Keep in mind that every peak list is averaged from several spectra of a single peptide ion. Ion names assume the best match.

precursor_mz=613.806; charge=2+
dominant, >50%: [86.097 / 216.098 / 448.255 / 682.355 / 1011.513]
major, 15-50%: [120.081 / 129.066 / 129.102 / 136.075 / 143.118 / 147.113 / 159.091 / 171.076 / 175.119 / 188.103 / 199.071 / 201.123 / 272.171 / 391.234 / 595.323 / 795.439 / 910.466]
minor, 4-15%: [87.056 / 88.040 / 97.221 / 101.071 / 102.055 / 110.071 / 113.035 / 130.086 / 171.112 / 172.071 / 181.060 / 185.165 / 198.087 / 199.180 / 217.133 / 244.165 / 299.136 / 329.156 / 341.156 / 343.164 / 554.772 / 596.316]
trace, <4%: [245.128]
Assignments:
  147.113 y1
  391.234 y3
  448.255 y4
  595.323 y5
  682.355 y6
  795.439 y7
  910.466 y8
  1011.513 y9
  216.098 b2
  129.102 y1-H2O
  130.086 y1-NH3
  554.772 y10-NH3^2
  198.087 b2-H2O
  199.071 b2-NH3
  299.136 b3-H2O
  188.103 a2
  201.123 int(LS)
  217.133 int(PF-CO)
  245.128 int(PF)
  86.097 imm(L/I)
  87.056 imm(N)
  88.040 imm(D)
  120.081 imm(F)
  596.316 y5 M+1
Call: TNTDLSFGPFK (confidence 0.99)
Modifications: none; Molecular formula: C56H83N13O18; Monoisotopic mass: 1225.5979 Da; Explained intensity: 72%; Cleavages seen: 8 of 10; Species: Escherichia coli; Order not fixed by the main ion series: T1-N2, P9-F10

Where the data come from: The sample was taken from Escherichia coli. The peptide ions were fragmented by HCD.